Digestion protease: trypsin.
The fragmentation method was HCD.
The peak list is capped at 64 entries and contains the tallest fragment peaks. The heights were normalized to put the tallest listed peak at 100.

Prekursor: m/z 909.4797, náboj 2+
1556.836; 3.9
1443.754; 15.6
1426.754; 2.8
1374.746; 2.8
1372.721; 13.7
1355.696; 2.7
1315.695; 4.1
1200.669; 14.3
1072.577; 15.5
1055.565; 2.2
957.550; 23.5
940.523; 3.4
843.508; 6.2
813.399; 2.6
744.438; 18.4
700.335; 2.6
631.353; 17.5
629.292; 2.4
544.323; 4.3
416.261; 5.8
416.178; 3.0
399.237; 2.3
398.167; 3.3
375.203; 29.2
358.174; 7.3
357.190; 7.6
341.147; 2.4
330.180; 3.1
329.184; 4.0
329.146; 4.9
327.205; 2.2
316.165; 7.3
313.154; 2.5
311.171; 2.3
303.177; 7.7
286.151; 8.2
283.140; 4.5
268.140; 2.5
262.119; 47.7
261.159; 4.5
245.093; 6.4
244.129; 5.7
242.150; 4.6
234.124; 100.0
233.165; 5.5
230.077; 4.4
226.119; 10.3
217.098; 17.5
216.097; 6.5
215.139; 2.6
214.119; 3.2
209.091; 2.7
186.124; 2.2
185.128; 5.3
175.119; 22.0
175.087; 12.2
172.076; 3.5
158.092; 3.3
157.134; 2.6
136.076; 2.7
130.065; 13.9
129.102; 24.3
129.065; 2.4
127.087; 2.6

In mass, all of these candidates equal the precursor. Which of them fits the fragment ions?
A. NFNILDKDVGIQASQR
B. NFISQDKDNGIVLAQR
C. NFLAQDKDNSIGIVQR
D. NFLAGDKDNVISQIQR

D

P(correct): 99%
Annotation: y1 = 175.12 | y2 = 303.18 | y3 = 416.26 | y4 = 544.32 | y5 = 631.35 | y6 = 744.44 | y7 = 843.51 | y8 = 957.55 | y9 = 1072.58 | y10 = 1200.67 | y11 = 1315.70 | y12 = 1372.72 | y13 = 1443.75 | y14 = 1556.84 | b2 = 262.12 | b3 = 375.20 | y1-NH3 = 158.09 | y2-NH3 = 286.15 | y3-NH3 = 399.24 | y8-NH3 = 940.52 | y12-NH3 = 1355.70 | b2-NH3 = 245.09 | b3-H2O = 357.19 | b3-NH3 = 358.17 | a2 = 234.12 | int(AG) = 129.07 | int(LA-CO) = 157.13 | int(LA) = 185.13 | int(NV-CO) = 186.12 | int(NV) = 214.12 | int(SQ) = 216.10 | int(DN) = 230.08 | int(FL-CO) = 233.17 | int(QI) = 242.15 | int(DK) = 244.13 | int(FL) = 261.16 | int(ISQ-H2O) = 311.17 | int(NVI) = 327.21 | int(DNV) = 329.15 | int(ISQ) = 329.18 | int(GDKD) = 416.18